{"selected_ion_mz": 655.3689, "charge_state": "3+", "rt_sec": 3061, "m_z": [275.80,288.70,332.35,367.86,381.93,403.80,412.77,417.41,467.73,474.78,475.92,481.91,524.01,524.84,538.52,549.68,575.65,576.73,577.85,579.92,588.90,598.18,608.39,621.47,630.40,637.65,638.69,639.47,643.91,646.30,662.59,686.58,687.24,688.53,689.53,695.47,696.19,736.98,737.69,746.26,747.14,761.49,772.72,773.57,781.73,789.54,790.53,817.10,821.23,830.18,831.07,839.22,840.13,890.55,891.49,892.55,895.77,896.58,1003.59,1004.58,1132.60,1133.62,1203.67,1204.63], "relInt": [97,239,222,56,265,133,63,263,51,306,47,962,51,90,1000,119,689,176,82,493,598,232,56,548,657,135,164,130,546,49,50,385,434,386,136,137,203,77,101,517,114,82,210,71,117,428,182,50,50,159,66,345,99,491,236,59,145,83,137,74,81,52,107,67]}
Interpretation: RSPAHLVAELTTLTADLR
How sure: confident, 99%
Molecular formula: C85H146N26O27; Explained intensity: 36%; Bond coverage: 11 of 17; From protein: Copper-containing nitrite reductase (CHLRE_08g360550v5, A0A2K3DGH0); Taxon: Chlamydomonas reinhardtii; Order not shown by the fragments: R1-L6, L17-R18
Identified fragments: {"y5": 575.65, "y6": 688.53, "y7": 789.54, "y8": 890.55, "y9": 1003.59, "y10": 1132.60, "y11": 1203.67, "b6": 662.59, "b7": 761.49, "b13 2+": 695.47, "b14 2+": 746.26, "b15 2+": 781.73, "b16 2+": 839.22, "b13-H2O 2+": 686.58, "b14-H2O 2+": 736.98, "b16-H2O 2+": 830.18, "b17 2+ or y17-H2O 2+": 895.77, "y5 M+1": 576.73, "y6 M+1": 689.53, "y7 M+1": 790.53, "y8 M+1": 891.49, "y9 M+1": 1004.58, "y10 M+1": 1133.62, "y11 M+1": 1204.63}

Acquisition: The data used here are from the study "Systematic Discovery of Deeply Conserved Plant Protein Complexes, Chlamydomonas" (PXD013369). The specimen is from Chlamydomonas reinhardtii. Conditions of this sample: run type: fraction series; material: whole cells; fraction: 50. The digest was prepared with trypsin. Fragmentation = CID. The fragment scans are low resolution (about ±0.5 m/z).